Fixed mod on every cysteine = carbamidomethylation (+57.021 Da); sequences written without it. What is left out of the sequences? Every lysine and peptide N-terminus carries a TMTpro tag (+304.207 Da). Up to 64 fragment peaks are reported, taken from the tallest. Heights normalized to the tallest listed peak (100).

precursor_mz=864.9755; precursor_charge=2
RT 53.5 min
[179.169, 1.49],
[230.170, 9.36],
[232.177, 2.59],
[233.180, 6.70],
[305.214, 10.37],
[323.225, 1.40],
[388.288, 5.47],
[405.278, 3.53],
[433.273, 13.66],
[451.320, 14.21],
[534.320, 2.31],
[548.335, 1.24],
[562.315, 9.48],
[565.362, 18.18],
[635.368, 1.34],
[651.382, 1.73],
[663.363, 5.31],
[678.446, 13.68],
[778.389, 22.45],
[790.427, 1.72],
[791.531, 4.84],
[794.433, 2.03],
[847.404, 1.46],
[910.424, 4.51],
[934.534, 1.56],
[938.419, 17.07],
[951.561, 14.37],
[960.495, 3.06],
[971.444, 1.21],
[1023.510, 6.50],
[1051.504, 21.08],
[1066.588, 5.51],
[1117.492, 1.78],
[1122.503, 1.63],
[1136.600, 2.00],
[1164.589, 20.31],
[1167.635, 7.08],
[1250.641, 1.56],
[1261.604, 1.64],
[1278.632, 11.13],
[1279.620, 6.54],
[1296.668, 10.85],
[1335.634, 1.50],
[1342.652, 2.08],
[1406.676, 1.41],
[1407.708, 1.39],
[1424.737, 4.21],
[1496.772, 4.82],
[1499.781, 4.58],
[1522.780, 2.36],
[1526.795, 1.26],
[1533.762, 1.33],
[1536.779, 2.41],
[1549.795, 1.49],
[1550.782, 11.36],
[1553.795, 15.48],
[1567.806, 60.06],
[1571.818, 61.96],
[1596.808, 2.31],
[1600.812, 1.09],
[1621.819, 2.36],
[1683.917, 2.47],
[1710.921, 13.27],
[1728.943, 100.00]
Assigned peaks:
m/z 451.320: y1
m/z 565.362: y2
m/z 678.446: y3
m/z 791.531: y4
m/z 951.561: y5
m/z 1066.588: y6
m/z 1167.635: y7
m/z 1296.668: y8
m/z 433.273: b1
m/z 562.315: b2
m/z 663.363: b3
m/z 778.389: b4
m/z 938.419: b5
m/z 1051.504: b6
m/z 1164.589: b7
m/z 1278.632: b8
m/z 548.335: y2-NH3
m/z 934.534: y5-NH3
m/z 1261.604: b8-NH3
m/z 405.278: a1
m/z 534.320: a2
m/z 635.368: a3
m/z 910.424: a5
m/z 1023.510: a6
m/z 1136.600: a7
m/z 1250.641: a8
m/z 1728.943: parent
m/z 305.214: tag ion
Leading candidate: QETDCLLNK
Conf.: high, 99%
Elemental formula: C61[13C]14H127N15[15N]4O24S
Measured neutral mass: 1727.936 Da
Order not shown by the fragments: none

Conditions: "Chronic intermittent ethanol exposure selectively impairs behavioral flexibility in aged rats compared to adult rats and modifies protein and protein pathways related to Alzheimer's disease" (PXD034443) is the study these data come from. Sample: Rattus norvegicus. Recorded for this sample: material: hippocampus; time: aged (70 weeks old at start); tmt mix: ethanol gavage and water gavage rats; fraction: 22. Cleavage enzyme: trypsin. The instrument in this experiment was Q Exactive HF.